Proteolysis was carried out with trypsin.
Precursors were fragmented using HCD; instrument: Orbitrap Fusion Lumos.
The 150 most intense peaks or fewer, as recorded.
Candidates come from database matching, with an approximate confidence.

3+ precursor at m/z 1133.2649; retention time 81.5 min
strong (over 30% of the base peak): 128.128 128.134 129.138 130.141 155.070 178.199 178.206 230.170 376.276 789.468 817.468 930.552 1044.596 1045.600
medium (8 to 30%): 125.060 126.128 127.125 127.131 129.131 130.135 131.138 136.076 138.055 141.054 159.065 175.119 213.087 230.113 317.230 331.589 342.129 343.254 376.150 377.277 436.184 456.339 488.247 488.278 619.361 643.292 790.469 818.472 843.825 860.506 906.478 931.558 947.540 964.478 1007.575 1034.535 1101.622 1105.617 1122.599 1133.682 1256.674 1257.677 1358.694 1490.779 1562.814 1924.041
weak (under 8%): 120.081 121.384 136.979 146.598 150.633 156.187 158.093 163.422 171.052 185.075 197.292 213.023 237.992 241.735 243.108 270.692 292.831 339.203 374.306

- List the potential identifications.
  [TMT6plex]-LLTMEINPDYAAITQQMLDFAGLQDK[TMT6plex], almost certain

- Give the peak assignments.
  m/z 120.081: Imm-F
m/z 126.128: reporter ion
m/z 127.125: reporter ion
m/z 127.131: reporter ion
m/z 128.128: reporter ion
m/z 128.134: reporter ion
m/z 129.131: reporter ion
m/z 129.138: reporter ion
m/z 130.135: reporter ion
m/z 130.141: reporter ion
m/z 131.138: reporter ion
m/z 136.076: Imm-Y
m/z 230.170: cleaved tag
m/z 343.254: b1
m/z 376.150: int PDY
m/z 376.276: y1
m/z 377.277: y1 iso1
m/z 456.339: b2
m/z 619.361: y3
m/z 789.468: y5
m/z 790.469: y5 iso1
m/z 817.468: b5
m/z 818.472: b5 iso1
m/z 860.506: y6
m/z 930.552: b6
m/z 931.558: b6 iso1
m/z 1007.575: y7
m/z 1044.596: b7
m/z 1045.600: b7 iso1
m/z 1122.599: y8
m/z 1256.674: b9
m/z 1257.677: b9 iso1
m/z 1490.779: b11